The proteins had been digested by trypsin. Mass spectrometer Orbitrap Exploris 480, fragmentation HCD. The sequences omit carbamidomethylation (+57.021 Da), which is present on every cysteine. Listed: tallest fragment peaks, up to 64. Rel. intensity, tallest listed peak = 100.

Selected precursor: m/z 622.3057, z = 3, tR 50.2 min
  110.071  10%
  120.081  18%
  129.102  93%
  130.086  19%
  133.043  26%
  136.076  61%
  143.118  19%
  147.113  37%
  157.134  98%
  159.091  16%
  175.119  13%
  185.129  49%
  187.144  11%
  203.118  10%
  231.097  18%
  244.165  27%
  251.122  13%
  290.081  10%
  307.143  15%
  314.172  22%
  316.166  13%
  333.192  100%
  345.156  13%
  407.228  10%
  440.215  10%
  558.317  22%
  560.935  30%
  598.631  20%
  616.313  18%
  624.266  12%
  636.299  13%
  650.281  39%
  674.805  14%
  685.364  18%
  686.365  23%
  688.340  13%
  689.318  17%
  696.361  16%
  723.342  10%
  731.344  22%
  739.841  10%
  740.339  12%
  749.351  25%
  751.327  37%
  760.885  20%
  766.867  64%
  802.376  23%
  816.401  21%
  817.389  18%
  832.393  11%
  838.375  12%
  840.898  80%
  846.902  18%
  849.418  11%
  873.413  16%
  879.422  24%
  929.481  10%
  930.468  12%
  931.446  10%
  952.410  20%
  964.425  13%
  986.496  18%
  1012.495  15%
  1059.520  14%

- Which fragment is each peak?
  147.11 is y1; 333.19 is y2; 636.30 is y5; 751.33 is y6; 879.42 is y7; 440.22 is y7^2+; 696.36 is y12^2+; 760.89 is y13^2+; 840.90 is y14^2+; 560.94 is y14^3+; 598.63 is y15^3+; 185.13 is b2; 345.16 is b3; 802.38 is b7; 873.41 is b8; 986.50 is b9; 766.87 is b14^2+; 129.10 is y1-18; 130.09 is y1-17; 316.17 is y2-17; 832.39 is y14-17^2+; 157.13 is a2; 290.08 is CE internal; 314.17 is EAL internal; 133.04 is imm. C(cam); 159.09 is imm. W

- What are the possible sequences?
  {"ALCEKAEALKDSTDWK": 0.99}
Further peaks fit a co-eluting peptide: TGAHEQVDNYVDEVCK [z=3] - 307.14 is y2; 650.28 is y5; 723.34 is b7; 749.35 is y6; 838.38 is b8; 952.41 is b9